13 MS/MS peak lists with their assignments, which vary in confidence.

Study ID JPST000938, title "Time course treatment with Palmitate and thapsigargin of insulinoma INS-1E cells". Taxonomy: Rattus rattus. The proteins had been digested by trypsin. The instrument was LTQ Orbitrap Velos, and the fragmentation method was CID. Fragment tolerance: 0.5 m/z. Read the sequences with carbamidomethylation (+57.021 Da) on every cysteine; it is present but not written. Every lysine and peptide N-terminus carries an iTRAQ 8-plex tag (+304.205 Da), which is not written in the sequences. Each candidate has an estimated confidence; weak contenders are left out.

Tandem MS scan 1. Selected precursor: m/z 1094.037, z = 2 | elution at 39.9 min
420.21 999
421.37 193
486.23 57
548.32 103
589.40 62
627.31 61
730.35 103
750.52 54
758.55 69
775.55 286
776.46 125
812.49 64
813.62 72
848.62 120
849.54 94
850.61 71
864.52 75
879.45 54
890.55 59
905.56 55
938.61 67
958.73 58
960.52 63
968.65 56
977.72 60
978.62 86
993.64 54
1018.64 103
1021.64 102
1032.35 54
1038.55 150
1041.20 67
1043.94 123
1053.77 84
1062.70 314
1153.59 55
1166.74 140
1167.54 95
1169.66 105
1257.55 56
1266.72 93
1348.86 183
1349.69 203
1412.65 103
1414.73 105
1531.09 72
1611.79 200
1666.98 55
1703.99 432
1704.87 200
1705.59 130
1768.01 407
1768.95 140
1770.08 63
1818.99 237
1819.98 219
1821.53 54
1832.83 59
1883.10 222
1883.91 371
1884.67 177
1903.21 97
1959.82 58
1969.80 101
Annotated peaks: 420.21 b1; 421.37 b1 isotope; 548.32 a3; 589.40 y5; 775.55 y7 or b5; 890.55 y8; 905.56 b6-NH3; 993.64 a7; 1021.64 b7; 1166.74 y10; 1167.54 y10 isotope; 1412.65 y12 or b10; 1611.79 y14; 1768.01 y16; 1768.95 y16 isotope
Candidates:
* N[Deamidated]GVQAM[Oxidation]VEFDSVQSAQR, probability 0.95
Mods: deamidation on N1 and oxidation on M6
Molecular formula: C84[13C]7H147N26[15N]O33S
Calculated monoisotopic mass: 2186.0581 Da
Bonds covered: 5 of 16
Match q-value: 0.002
Neutral mass: 2186.059 Da
Stretches of unproven order: G2-V3, Q4-V7, E8-F9, D10-V12, Q13-R17

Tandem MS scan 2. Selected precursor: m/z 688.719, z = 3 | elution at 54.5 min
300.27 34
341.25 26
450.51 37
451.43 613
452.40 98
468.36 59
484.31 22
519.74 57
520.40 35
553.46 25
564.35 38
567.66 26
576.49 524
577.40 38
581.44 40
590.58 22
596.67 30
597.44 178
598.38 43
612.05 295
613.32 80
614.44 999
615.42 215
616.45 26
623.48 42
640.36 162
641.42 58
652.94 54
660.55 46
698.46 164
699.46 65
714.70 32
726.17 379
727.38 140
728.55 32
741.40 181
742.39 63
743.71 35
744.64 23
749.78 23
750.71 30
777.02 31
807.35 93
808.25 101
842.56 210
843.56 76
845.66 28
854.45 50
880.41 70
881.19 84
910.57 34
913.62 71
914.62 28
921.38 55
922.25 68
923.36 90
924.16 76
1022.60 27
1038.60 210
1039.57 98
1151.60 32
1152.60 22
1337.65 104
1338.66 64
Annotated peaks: 451.43 y1; 452.40 y1 isotope; 468.36 b1; 553.46 a2; 576.49 b7 2+; 581.44 b2; 597.44 y2-NH3; 598.38 y2-NH3 isotope; 612.05 b8 2+; 614.44 y2; 615.42 y2 isotope; 726.17 b10 2+; 807.35 b11 2+; 842.56 y4; 843.56 y4 isotope; 910.57 b5; 913.62 y5; 914.62 y5 isotope; 1038.60 b6; 1039.57 b6 isotope; 1151.60 b7; 1152.60 b7 isotope; 1337.65 b9; 1338.66 b9 isotope
Candidates:
* YITP[Oxidation]DQLADLYK, probability 0.55
* something else, probability 0.45
Neutral mass: 2063.135 Da

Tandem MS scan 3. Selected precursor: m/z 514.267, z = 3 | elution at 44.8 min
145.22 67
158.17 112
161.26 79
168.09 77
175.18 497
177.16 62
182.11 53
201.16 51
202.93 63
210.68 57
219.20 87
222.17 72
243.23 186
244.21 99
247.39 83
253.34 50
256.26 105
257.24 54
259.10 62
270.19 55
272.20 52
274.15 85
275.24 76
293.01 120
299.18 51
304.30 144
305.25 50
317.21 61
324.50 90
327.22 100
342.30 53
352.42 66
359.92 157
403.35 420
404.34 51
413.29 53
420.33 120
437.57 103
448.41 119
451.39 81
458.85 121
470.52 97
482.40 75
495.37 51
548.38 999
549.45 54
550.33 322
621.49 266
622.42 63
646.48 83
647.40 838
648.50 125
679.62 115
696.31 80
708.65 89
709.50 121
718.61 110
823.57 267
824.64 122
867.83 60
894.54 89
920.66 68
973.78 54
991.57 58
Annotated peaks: 158.17 y1-NH3; 175.18 y1; 304.30 y2; 324.50 b3 2+; 359.92 b4 2+; 403.35 y3; 404.34 y3 isotope; 420.33 b1; 548.38 b2; 549.45 b2 isotope; 550.33 y4; 621.49 y5; 622.42 y5 isotope; 647.40 b3; 648.50 b3 isotope; 708.65 y6; 718.61 b4; 823.57 y7; 824.64 y7 isotope; 894.54 y8; 920.66 b6; 991.57 b7
Candidates:
* DQVAN[Deamidated]SAFVER, probability 0.90
Mods: deamidation on N5
Molecular formula: C59[13C]7H105N18[15N]O23
Calculated monoisotopic mass: 1539.7836 Da
Bonds covered: 10 of 10
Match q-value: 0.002
Neutral mass: 1539.779 Da
Stretches of unproven order: none

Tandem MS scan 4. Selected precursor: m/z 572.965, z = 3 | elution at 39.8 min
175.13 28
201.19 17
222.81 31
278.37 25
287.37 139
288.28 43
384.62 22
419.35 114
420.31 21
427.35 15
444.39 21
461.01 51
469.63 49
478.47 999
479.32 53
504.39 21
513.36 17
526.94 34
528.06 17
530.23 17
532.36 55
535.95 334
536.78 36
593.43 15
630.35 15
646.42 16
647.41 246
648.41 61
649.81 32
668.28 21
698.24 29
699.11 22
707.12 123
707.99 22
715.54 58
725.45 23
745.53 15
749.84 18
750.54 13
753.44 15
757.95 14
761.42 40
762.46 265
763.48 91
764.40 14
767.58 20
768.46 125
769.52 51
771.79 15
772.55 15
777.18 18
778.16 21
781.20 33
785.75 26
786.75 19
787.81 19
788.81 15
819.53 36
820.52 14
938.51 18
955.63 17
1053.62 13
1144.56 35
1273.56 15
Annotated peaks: 175.13 y1; 222.81 y3 2+; 287.37 y4 2+; 419.35 b1; 420.31 b1 isotope; 444.39 y3; 478.47 y8 2+; 504.39 a2; 526.94 y9-H2O 2+; 532.36 b2; 535.95 y9 2+; 647.41 b3; 648.41 b3 isotope; 649.81 y11 2+; 707.12 b10-NH3 2+; 715.54 b10 2+; 762.46 b4; 763.48 b4 isotope; 768.46 y6-NH3; 769.52 y6-NH3 isotope; 819.53 b5; 820.52 b5 isotope; 1144.56 b8
Candidates:
* NLDDGID[Dehydrated]DERLR, probability 0.40
* NLDDGIDD[Dehydrated]ERLR, probability 0.40
* NLDDGIDDE[Dehydrated]RLR, probability 0.05
Too few site-determining ions to place the modification firmly.
Neutral mass: 1715.873 Da

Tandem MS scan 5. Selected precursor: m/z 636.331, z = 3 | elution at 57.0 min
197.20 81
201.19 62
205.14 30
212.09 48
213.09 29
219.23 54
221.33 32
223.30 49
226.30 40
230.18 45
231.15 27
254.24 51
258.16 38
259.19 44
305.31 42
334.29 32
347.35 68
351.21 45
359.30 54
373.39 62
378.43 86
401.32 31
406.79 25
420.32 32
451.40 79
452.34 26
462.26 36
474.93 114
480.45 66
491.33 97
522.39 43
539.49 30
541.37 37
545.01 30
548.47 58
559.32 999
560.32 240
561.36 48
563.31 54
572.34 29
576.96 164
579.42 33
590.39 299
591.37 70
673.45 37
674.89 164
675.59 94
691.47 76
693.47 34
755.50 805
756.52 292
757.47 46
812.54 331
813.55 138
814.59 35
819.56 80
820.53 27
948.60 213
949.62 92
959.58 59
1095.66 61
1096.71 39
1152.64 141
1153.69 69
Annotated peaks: 347.35 y3; 378.43 y7 2+; 406.79 y8 2+; 420.32 b1; 462.26 y4; 474.93 b6 2+; 480.45 y9 2+; 491.33 b2; 541.37 y5-H2O; 545.01 y10 2+; 548.47 b7 2+; 559.32 y5; 560.32 y5 isotope; 576.96 b8 2+; 590.39 b3; 591.37 b3 isotope; 673.45 b4-H2O; 674.89 b10 2+; 691.47 b4; 755.50 y7; 756.52 y7 isotope; 812.54 y8; 813.55 y8 isotope; 819.56 b5; 820.53 b5 isotope; 948.60 b6; 949.62 b6 isotope; 959.58 y9; 1095.66 b7; 1096.71 b7 isotope; 1152.64 b8; 1153.69 b8 isotope
Candidates:
* N[Deamidated]AVTQEFGPVPDTAR, probability 0.98
Mods: deamidation on N1
Molecular formula: C76[13C]7H131N22[15N]O28
Calculated monoisotopic mass: 1905.9739 Da
Bonds covered: 11 of 14
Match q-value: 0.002
Neutral mass: 1905.971 Da
Stretches of unproven order: P9-V10, T13-R15

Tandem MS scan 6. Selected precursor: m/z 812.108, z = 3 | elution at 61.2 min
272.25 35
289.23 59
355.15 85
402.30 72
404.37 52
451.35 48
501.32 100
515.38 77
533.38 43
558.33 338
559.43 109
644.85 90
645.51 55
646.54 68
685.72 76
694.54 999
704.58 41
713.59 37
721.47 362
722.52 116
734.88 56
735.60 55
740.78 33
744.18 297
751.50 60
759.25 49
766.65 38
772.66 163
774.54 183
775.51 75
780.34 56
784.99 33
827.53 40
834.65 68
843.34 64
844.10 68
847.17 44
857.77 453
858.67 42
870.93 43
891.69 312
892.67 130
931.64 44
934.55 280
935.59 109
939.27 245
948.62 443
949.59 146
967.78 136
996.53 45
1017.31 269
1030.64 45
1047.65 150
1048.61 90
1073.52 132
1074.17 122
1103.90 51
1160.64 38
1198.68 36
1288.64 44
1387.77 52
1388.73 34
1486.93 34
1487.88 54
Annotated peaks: 272.25 y2-NH3; 289.23 y2; 402.30 y3; 404.37 b1; 501.32 y4; 533.38 b2; 558.33 y5; 559.43 y5 isotope; 644.85 b8 2+; 646.54 b3; 694.54 b9 2+; 721.47 y6; 722.52 y6 isotope; 744.18 b10 2+; 772.66 b11 2+; 774.54 b4; 775.51 b4 isotope; 834.65 y7; 857.77 b13 2+; 891.69 y8; 892.67 y8 isotope; 934.55 b5; 935.59 b5 isotope; 939.27 b14 2+; 948.62 y9; 949.59 y9 isotope; 967.78 b15 2+; 1017.31 b16 2+; 1030.64 y10-NH3; 1047.65 y10; 1048.61 y10 isotope; 1073.52 b17 2+; 1160.64 b7; 1288.64 b8; 1387.77 b9; 1388.73 b9 isotope; 1486.93 b10
Candidates:
* VEIQCPEQVVGGIYGVLNR, probability 0.99
Mods: only the fixed ones
Molecular formula: C100[13C]7H176N29[15N]O32S
Calculated monoisotopic mass: 2433.2993 Da
Bonds covered: 16 of 18
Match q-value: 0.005
Neutral mass: 2433.302 Da
Stretches of unproven order: P6-E7, N18-R19

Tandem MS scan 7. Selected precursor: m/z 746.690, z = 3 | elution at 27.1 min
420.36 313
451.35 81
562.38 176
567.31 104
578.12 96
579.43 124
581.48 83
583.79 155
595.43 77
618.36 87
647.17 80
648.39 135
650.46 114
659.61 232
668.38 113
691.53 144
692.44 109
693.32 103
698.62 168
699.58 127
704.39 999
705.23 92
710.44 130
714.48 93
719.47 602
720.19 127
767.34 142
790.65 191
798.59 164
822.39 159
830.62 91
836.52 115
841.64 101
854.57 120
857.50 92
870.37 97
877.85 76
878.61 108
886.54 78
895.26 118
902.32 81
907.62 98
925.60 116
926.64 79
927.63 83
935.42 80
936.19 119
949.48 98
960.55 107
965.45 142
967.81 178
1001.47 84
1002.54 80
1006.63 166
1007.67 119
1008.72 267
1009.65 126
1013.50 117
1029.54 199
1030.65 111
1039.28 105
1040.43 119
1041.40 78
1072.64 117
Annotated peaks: 420.36 b1; 451.35 y1; 567.31 b2; 579.43 y2; 583.79 y7 2+; 668.38 b3; 691.53 b10 2+; 767.34 b4; 830.62 b12 2+; 836.52 y12 2+ or b5-H2O; 854.57 b5; 857.50 y4; 925.60 b6; 926.64 b6 isotope; 1029.54 y6; 1030.65 y6 isotope; 1072.64 b7
Candidates:
* DFTVSAM[Oxidation]HGDM[Dioxidation]DQK, probability 0.90
Mods: oxidation on M7 and dioxidation on M11
Molecular formula: C79[13C]14H148N24[15N]2O33S2
Calculated monoisotopic mass: 2237.0554 Da
Bonds covered: 11 of 13
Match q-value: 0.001
Neutral mass: 2237.048 Da
Stretches of unproven order: G9-D10, M11-D12

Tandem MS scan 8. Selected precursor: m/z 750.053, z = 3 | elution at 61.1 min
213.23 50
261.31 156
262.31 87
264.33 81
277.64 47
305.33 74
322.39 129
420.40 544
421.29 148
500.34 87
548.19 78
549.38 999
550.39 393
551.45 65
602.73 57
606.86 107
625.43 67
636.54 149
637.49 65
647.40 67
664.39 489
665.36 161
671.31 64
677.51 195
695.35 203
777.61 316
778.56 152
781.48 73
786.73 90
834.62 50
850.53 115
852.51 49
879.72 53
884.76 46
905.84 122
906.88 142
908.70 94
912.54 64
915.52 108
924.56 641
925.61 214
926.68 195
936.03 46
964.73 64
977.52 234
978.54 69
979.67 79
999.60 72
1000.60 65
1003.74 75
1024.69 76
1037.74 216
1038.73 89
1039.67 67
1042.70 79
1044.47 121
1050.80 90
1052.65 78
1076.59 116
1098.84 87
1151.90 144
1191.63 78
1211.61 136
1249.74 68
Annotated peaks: 305.33 y2-NH3; 322.39 y2; 420.40 b1; 421.29 b1 isotope; 549.38 y4; 550.39 y4 isotope; 625.43 y10 2+; 647.40 y5-NH3; 664.39 y5; 665.36 y5 isotope; 677.51 b3; 777.61 y6; 778.56 y6 isotope; 786.73 y13 2+; 834.62 a5; 850.53 b12 2+; 924.56 y7; 925.61 y7 isotope; 999.60 b6; 1037.74 y8 or b15 2+; 1098.84 b7; 1211.61 b8; 1249.74 y10
Candidates:
* DQEGQDVLLFIDNIFR + a sodium ion in place of a proton (+21.982 Da) (site open), probability 0.90
Neutral mass: 2247.137 Da

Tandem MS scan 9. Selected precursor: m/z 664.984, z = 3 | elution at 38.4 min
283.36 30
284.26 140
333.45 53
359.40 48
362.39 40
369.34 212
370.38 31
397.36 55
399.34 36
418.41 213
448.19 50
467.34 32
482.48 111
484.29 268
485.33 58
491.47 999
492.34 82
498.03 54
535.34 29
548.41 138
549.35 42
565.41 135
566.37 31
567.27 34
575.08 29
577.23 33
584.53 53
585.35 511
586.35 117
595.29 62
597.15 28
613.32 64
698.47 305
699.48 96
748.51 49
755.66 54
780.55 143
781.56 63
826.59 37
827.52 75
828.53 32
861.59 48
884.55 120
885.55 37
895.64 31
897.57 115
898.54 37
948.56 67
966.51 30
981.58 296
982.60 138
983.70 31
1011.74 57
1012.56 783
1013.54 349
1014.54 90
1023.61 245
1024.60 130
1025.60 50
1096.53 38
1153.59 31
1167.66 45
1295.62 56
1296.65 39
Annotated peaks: 369.34 y3; 370.38 y3 isotope; 418.41 b1; 467.34 y4-NH3; 482.48 y9-H2O 2+; 484.29 y4; 485.33 y4 isotope; 491.47 y9 2+; 565.41 b2; 566.37 b2 isotope; 567.27 y5-H2O; 584.53 y11 2+; 585.35 y5; 586.35 y5 isotope; 698.47 y6; 699.48 y6 isotope; 755.66 b11 2+; 826.59 b4; 827.52 y7; 828.53 y7 isotope; 884.55 y8; 885.55 y8 isotope; 897.57 b5; 898.54 b5 isotope; 981.58 y9; 982.60 y9 isotope; 1012.56 b6; 1013.54 b6 isotope; 1096.53 y10; 1167.66 y11; 1295.62 b9; 1296.65 b9 isotope
Candidates:
* IM[Oxidation]TCADPGEITN[Deamidated]GHR, probability 0.95
Mods: oxidation on M2 and deamidation on N12
Molecular formula: C74[13C]7H133N24[15N]O29S2
Calculated monoisotopic mass: 1991.9348 Da
Bonds covered: 11 of 14
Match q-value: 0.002
Neutral mass: 1991.930 Da
Stretches of unproven order: T3-C4, G13-R15

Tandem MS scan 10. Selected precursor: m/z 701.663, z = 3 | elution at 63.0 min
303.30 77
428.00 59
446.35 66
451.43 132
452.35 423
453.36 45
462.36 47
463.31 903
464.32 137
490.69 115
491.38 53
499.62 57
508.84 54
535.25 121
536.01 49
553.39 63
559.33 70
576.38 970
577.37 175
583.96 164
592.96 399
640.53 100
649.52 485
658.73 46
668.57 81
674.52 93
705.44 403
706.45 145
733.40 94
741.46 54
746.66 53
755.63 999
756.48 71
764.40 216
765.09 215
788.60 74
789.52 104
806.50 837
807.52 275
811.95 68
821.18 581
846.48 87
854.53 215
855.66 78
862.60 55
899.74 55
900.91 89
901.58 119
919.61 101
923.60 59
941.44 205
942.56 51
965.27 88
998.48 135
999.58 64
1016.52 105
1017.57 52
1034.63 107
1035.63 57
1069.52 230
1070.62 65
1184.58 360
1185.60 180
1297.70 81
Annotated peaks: 303.30 y2; 446.35 y3-NH3; 452.35 b1; 453.36 b1 isotope; 463.31 y3; 464.32 y3 isotope; 508.84 y8-H2O 2+; 535.25 b8 2+; 559.33 y4-NH3; 576.38 y4; 577.37 y4 isotope; 583.96 b9-H2O 2+; 592.96 b9 2+; 640.53 b10-H2O 2+; 649.52 b10 2+; 705.44 y5; 706.45 y5 isotope; 755.63 b12-H2O 2+; 764.40 b12 2+; 789.52 y6-NH3; 806.50 y6; 807.52 y6 isotope; 811.95 b13-H2O 2+; 821.18 b13 2+; 854.53 b5; 855.66 b5 isotope; 900.91 b14 2+; 919.61 y7; 923.60 b6-H2O; 941.44 b6; 942.56 b6 isotope; 965.27 b15 2+; 998.48 b7; 999.58 b7 isotope; 1016.52 y8-H2O; 1034.63 y8; 1035.63 y8 isotope; 1069.52 b8; 1070.62 b8 isotope; 1184.58 b9; 1185.60 b9 isotope; 1297.70 b10
Candidates:
* M[Oxidation]TN[Ammonia-loss]GFSGADLTEICQR, probability 0.70
* something else, probability 0.30
Neutral mass: 2101.967 Da

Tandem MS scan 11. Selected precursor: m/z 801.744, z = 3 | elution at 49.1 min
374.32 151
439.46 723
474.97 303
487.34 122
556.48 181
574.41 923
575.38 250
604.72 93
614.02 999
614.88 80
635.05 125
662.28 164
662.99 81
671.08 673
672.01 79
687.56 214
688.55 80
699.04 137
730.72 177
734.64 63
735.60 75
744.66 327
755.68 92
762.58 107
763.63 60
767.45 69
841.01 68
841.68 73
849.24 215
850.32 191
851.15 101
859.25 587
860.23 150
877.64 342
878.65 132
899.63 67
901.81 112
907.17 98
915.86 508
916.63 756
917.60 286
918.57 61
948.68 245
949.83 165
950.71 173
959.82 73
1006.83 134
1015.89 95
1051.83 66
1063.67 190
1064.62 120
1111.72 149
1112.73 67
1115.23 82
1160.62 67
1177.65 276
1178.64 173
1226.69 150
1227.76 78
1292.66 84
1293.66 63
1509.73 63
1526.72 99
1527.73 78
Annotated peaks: 374.32 y3; 439.46 b5 2+; 474.97 b6 2+; 487.34 y4; 556.48 b7 2+ or y5-H2O; 574.41 y5; 575.38 y5 isotope; 614.02 b8 2+; 671.08 b9 2+; 687.56 y6; 688.55 y6 isotope; 734.64 a4; 735.60 b10-H2O 2+; 744.66 b10 2+; 762.58 b4; 763.63 b4 isotope; 859.25 b12 2+; 877.64 b5; 878.65 b5 isotope; 899.63 y8-NH3; 915.86 b13 2+; 916.63 y8; 917.60 y8 isotope; 948.68 b6; 949.83 b6 isotope; 1006.83 b15-H2O 2+; 1015.89 b15 2+; 1063.67 y9; 1064.62 y9 isotope; 1111.72 b7; 1112.73 b7 isotope; 1115.23 b17 2+; 1160.62 y10-NH3; 1177.65 y10; 1178.64 y10 isotope; 1226.69 b8; 1227.76 b8 isotope; 1292.66 y11; 1293.66 y11 isotope; 1509.73 y13-NH3; 1526.72 y13; 1527.73 y13 isotope
Candidates:
* RTSIDAYDNFDNISLAQR, probability 0.99
Mods: only the fixed ones
Molecular formula: C96[13C]7H163N30[15N]O35
Calculated monoisotopic mass: 2402.2133 Da
Bonds covered: 12 of 17
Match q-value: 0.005
Neutral mass: 2402.210 Da
Stretches of unproven order: R1-I4, D11-N12, A16-Q17

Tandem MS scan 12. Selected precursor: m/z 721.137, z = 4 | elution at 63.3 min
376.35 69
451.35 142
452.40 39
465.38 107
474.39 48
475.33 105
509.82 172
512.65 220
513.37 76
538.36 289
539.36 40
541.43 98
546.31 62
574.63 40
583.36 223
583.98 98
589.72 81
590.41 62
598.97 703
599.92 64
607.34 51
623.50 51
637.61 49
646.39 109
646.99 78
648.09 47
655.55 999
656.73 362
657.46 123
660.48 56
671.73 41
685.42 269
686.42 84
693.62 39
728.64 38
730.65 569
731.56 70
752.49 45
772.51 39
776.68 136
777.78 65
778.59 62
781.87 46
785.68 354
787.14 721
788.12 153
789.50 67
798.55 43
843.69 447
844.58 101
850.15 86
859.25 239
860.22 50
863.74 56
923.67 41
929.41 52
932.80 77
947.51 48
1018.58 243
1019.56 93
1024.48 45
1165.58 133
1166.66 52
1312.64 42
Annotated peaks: 376.35 b1; 451.35 y1; 452.40 y1 isotope; 475.33 b2; 509.82 b8 2+; 538.36 y2; 539.36 y2 isotope; 541.43 y7 2+; 546.31 b3; 583.36 b9 2+; 598.97 y8 2+; 655.55 y9 2+; 660.48 b4; 685.42 y3; 686.42 y3 isotope; 730.65 b11 2+; 772.51 b5-NH3; 776.68 y11-H2O 2+; 785.68 y11 2+; 787.14 b12 2+; 789.50 b5; 798.55 y4; 843.69 b13 2+; 850.15 y12-H2O 2+; 859.25 y12 2+; 947.51 b7; 1018.58 b8; 1019.56 b8 isotope; 1024.48 y6; 1165.58 b9; 1166.66 b9 isotope; 1312.64 b10
Candidates:
* AVANETGAFFFLIN[Deamidated]GPEIM[Oxidation]SK, probability 0.95
Mods: deamidation on N14 and oxidation on M19
Molecular formula: C118[13C]14H205N29[15N]2O38S
Calculated monoisotopic mass: 2880.5193 Da
Bonds covered: 18 of 20
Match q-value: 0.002
Neutral mass: 2880.519 Da
Stretches of unproven order: T6-G7, P16-E17

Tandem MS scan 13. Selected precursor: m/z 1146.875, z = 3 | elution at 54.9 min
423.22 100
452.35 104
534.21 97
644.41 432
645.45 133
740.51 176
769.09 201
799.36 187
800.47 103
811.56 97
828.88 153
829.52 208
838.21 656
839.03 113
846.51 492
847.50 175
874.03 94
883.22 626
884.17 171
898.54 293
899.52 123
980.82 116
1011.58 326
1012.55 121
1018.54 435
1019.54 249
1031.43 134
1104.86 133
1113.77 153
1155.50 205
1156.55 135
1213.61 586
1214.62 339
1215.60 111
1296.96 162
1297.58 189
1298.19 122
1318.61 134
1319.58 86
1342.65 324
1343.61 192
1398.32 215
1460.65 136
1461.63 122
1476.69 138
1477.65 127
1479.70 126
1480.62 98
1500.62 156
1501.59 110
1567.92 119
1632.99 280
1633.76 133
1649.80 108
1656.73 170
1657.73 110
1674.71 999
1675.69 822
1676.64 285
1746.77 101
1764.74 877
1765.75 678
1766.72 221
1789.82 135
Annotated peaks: 452.35 b1; 644.41 y5; 645.45 y5 isotope; 740.51 b9 2+; 769.09 b10 2+; 799.36 b3; 800.47 b3 isotope; 828.88 y15-H2O 2+; 838.21 y15 2+; 846.51 y7; 847.50 y7 isotope; 883.22 b12 2+; 898.54 b4; 899.52 b4 isotope; 980.82 y18 2+; 1011.58 b5; 1012.55 b5 isotope; 1018.54 y9; 1019.54 y9 isotope; 1113.77 y20 2+; 1155.50 y10; 1156.55 y10 isotope; 1213.61 b7; 1297.58 b20 2+; 1318.61 y11; 1319.58 y11 isotope; 1342.65 b8; 1343.61 b8 isotope; 1398.32 b22 2+; 1476.69 y13; 1477.65 y13 isotope; 1479.70 b9; 1480.62 b9 isotope; 1632.99 b26 2+; 1649.80 b11; 1656.73 y15-H2O; 1657.73 y15-H2O isotope; 1674.71 y15; 1675.69 y15 isotope; 1746.77 b12-H2O; 1764.74 b12; 1765.75 b12 isotope; 1789.82 y16
Candidates:
* FW[Dioxidation]EVISDEHGIDPTGTYHGDSDLQLDR, probability 0.85
* something else, probability 0.15
Mods: dioxidation on W2
Molecular formula: C143[13C]7H220N39[15N]O53
Calculated monoisotopic mass: 3437.5955 Da
Bonds covered: 17 of 26
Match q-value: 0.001
Neutral mass: 3437.603 Da
Stretches of unproven order: W2-E3, S6-D7, P13-T14, G15-T16, G19-D20, S21-D22, L23-D26